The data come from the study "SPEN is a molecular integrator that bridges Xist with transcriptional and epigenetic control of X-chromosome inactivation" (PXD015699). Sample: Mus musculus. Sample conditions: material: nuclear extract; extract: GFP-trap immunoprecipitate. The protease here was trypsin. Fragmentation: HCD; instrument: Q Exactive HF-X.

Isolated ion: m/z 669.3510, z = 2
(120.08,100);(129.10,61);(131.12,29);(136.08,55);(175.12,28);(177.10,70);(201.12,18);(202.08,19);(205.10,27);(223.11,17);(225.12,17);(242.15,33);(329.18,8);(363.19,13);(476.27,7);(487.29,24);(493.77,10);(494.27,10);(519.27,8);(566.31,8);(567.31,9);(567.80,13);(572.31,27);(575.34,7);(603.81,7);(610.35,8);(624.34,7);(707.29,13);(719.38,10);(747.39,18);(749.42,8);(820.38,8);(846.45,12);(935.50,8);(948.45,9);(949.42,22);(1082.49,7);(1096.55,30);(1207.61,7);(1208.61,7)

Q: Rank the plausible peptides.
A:
1. IQSYVGDVLSEK (prob. 99%)

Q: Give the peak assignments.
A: 129.10 -> y1-H2O, 136.08 -> Y immonium, 225.12 -> b2-NH3, 242.15 -> b2, 329.18 -> b3, 363.19 -> y3, 476.27 -> y4, 575.34 -> y5, 603.81 -> y11-H2O^2+, 747.39 -> y7, 846.45 -> y8, 1096.55 -> y10

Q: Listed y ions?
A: y3, y4, y5, y7, y8 and y10.

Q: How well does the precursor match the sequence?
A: The calculated value is m/z 669.3510, and the resulting error is 0.0 ppm.